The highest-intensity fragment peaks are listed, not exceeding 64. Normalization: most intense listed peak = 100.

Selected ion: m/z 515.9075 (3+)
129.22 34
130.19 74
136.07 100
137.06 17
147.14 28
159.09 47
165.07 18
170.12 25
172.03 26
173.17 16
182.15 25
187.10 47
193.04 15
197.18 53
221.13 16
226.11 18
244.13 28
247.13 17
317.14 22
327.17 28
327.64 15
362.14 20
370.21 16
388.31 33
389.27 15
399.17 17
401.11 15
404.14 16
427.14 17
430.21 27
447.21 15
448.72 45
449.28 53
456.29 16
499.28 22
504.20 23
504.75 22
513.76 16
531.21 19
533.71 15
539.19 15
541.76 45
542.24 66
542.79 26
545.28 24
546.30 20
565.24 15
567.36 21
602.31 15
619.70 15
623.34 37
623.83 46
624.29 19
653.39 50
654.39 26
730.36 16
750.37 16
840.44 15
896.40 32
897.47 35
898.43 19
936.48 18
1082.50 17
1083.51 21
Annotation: 147.14: y(1) | 317.14: y(3) | 388.31: y(4) | 653.39: y(6) | 327.17: y(6)^2 | 896.40: y(8) | 448.72: y(8)^2 | 513.76: y(9)^2 | 1082.50: y(10) | 542.24: y(10)^2 | 623.34: y(11)^2 | 172.03: b(3) | 447.21: b(9)^2 | 370.21: y(4)-H2O | 499.28: y(5)-NH3 | 136.07: Y immonium | 159.09: W immonium | 654.39: y(6) isotope
Shortlist: {"GGGEYGEGWHQAGIK": "secure, 99%"}
Formula: C68H96N20O22; Error: -0.1 ppm; Matched intensity: 36%; Cleavages seen: 9 of 14; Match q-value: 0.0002; Protein match: prolyl oligopeptidase (Tery_3157, Q10ZN9); Position in protein: 503-517; Organism: Trichodesmium erythraeum; Precursor neutral mass: 1544.701 Da; Stretches of unproven order: G8-W9, H10-Q11, G13-I14

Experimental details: The analysed material came from Trichodesmium erythraeum IMS101. Experimental condition: strain: IMS101. The protein sample was treated with trypsin for digestion. Data acquired on Orbitrap Fusion. Fragment m/z values are accurate only to about 0.5.